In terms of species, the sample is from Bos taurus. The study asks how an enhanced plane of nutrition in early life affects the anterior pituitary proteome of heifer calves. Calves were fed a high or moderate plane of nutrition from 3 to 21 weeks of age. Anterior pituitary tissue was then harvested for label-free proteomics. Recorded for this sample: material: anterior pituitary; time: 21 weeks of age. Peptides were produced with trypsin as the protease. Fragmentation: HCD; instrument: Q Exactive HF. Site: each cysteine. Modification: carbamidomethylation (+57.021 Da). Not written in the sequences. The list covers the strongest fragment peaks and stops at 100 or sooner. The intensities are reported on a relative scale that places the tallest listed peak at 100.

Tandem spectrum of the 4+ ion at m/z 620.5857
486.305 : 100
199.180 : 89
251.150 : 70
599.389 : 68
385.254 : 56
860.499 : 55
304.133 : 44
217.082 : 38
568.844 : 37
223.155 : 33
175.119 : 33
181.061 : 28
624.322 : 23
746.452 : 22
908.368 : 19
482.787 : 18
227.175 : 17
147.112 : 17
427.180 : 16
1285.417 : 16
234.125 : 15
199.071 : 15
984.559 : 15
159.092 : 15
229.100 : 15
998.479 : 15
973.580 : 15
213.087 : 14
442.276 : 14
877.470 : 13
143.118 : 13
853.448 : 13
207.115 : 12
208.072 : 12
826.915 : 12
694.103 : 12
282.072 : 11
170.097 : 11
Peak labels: y1 +R (175.12) | y3 +PL (385.25) | y4 +T (486.31) | y5 +L (599.39) | y6 +F (746.45) | y7 +N (860.50) | y8 +I (973.58) | b2 +HL (251.15) | b11++ (624.32) | a2 (223.16)
Proposed peptide: HLGAAERDFIHTASINFLTPLR
Confidence: highly likely, 90%
Modified residues: none | Chemical formula: C112H175N33O31 | Theoretical neutral mass: 2478.3132 Da | Explained intensity: 46% | Bond coverage: 9 of 21 | Organism: Bos taurus | Stretches of unproven order: H1-L2, G3-H11, T12-S14, P20-L21